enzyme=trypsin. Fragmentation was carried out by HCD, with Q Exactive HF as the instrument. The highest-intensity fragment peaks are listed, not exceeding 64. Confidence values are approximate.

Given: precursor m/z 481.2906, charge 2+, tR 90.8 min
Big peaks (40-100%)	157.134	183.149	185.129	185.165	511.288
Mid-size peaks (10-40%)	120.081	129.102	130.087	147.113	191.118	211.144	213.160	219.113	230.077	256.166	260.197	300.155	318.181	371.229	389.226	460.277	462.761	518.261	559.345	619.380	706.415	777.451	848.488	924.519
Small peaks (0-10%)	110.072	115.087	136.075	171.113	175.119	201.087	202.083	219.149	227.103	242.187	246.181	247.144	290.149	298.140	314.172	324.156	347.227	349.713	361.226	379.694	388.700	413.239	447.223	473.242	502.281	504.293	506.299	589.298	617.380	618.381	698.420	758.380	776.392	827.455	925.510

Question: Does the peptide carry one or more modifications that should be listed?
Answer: None to report.

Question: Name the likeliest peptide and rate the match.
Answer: LAAFVAELK (very strong, 99%)

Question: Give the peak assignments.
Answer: 157.134: a2, 185.129: b2, 777.451: y7, 260.197: y2, 460.277: y4, 147.113: y1, 559.345: y5, 120.081: immonium F, 129.102: y1-H2O, 219.113: internal-AF, 191.118: internal-AF-CO, 318.181: internal-AFV, 848.488: y8, 706.415: y6, 130.087: y1-NH3, 300.155: internal-VAE, 256.166: b3, 371.229: y3-H2O, 389.226: y7^2+, 290.149: internal-AAF, 201.087: internal-AE, 247.144: internal-FV, 171.113: internal-VA, 447.223: internal-FVAE, 219.149: internal-FV-CO, 314.172: internal-AEL, 242.187: y2-H2O, 413.239: internal-VAEL